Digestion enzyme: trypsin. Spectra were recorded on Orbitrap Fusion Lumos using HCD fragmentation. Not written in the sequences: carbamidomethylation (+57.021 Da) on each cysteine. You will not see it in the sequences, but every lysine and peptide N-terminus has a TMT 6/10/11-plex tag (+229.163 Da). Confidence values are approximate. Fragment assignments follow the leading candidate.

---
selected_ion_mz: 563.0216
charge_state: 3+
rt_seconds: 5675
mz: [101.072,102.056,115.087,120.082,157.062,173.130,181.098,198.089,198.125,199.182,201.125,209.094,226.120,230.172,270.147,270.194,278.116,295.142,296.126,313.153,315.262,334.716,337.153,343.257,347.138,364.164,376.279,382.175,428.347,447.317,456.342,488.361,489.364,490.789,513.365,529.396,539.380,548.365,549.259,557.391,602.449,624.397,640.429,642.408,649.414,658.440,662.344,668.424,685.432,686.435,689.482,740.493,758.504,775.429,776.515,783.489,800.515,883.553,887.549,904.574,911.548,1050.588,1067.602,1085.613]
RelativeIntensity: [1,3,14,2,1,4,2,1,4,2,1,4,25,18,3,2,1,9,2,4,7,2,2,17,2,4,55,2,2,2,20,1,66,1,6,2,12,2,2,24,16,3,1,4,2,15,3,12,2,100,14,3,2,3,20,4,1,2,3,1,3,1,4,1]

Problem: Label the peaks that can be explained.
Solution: 376.279 (y1), 489.364 (y2), 602.449 (y3), 689.482 (y4), 776.515 (y5), 904.574 (y6), 343.257 (b1), 456.342 (b2), 557.391 (b3), 686.435 (b4), 783.489 (b5), 911.548 (b6), 1085.613 (b8), 758.504 (y5-H2O), 887.549 (y6-NH3), 539.380 (b3-H2O), 668.424 (b4-H2O), 1067.602 (b8-H2O), 315.262 (a1), 428.347 (a2), 529.396 (a3), 658.440 (a4), 883.553 (a6), 173.130 (internal-SL-CO), 198.125 (internal-PQ-CO), 201.125 (internal-SL), 226.120 (internal-PQ), 295.142 (internal-PQS-H2O), 313.153 (internal-PQS), 101.072 (Imm-Q), 102.056 (Imm-E), 230.172 (tag ion)

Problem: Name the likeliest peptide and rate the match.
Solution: ILTEPQSSLIK
Assignment confidence: 0.99

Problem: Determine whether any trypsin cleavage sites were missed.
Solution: None.

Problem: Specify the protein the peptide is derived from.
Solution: ATP-dependent protease ATPase subunit HslU (hslU, B8FRG8), residues 357 to 367.

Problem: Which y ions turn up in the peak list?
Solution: y1, y2, y3, y4, y5 and y6.